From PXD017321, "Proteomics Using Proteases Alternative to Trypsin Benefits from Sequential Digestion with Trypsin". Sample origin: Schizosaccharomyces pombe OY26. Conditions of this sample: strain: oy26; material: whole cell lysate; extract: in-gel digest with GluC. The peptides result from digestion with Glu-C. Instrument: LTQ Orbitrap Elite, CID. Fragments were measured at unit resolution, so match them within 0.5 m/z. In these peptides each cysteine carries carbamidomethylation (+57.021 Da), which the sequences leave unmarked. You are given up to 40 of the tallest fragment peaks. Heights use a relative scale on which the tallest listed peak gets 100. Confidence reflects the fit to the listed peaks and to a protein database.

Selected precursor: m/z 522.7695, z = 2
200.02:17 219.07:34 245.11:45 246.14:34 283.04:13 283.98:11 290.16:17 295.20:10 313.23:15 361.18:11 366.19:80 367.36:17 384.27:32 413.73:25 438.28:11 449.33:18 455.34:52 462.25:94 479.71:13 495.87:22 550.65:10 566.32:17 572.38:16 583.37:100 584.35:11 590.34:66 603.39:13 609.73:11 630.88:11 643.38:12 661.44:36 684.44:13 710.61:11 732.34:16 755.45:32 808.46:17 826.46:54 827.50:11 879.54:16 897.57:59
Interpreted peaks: y2 +AE = 219.07 | y3 +A = 290.16 | y4 +A = 361.18 | y5 +T = 462.25 | y6 +Q = 590.34 | y7 +A = 661.44 | y8 +A = 732.34 | b2 +AQ = 200.02 | b3 +L = 313.23 | b4 +A = 384.27 | b5 +A = 455.34 | b6 +Q = 583.37 | b7 +T = 684.44 | b8 +A = 755.45 | b9 +A = 826.46 | b10 +A = 897.57 | y7-H2O = 643.38 | b3-H2O = 295.20 | b4-H2O = 366.19 | b5-NH3 = 438.28 | b6-NH3 = 566.32 | b9-H2O = 808.46 | b10-H2O = 879.54 | b4-H2O isotope = 367.36 | b6 isotope = 584.35
Top candidate: AQLAAQTAAAE [very high, 99%]
Modifications: none
Calculated mass: 1043.5247 Da
Mass error: -0.3 ppm
Share of listed intensity explained: 76%
Backbone bonds with an ion: 9 of 10
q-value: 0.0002
Source protein: Small ribosomal subunit protein uS2B (rps002, Q9P546)
Residues: 231-241
Order taken from the database: A1-Q2